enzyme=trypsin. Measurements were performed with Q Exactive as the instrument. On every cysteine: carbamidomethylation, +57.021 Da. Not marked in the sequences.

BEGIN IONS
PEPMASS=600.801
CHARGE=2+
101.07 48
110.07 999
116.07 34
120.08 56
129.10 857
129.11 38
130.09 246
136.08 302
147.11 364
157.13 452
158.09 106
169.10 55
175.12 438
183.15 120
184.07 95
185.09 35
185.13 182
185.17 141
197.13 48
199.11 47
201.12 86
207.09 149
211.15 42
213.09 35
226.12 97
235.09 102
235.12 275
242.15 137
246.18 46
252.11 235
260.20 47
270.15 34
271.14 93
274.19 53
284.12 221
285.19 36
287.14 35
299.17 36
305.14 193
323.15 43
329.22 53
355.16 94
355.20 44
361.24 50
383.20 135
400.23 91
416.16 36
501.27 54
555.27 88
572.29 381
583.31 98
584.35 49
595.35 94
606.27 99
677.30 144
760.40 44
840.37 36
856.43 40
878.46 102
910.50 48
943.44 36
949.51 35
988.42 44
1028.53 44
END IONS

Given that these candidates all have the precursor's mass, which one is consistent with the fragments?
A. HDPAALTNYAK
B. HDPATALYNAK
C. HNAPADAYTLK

Best fit: C
In terms of matched b and y ions, the counts are 2 for A, 1 for B and 11 for C.

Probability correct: 0.99
Identified fragments:
- 110.07: H immonium
- 129.10: y(1)-H2O
- 130.09: y(1)-NH3
- 136.08: Y immonium
- 147.11: y(1)
- 235.09: b(2)-NH3
- 252.11: b(2)
- 260.20: y(2)
- 284.12: int. PAD
- 305.14: b(3)-H2O
- 323.15: b(3)
- 355.16: int. APAD
- 361.24: y(3)
- 595.35: y(5)
- 606.27: b(6)
- 677.30: b(7)
- 840.37: b(8)
- 878.46: y(8)
- 949.51: y(9)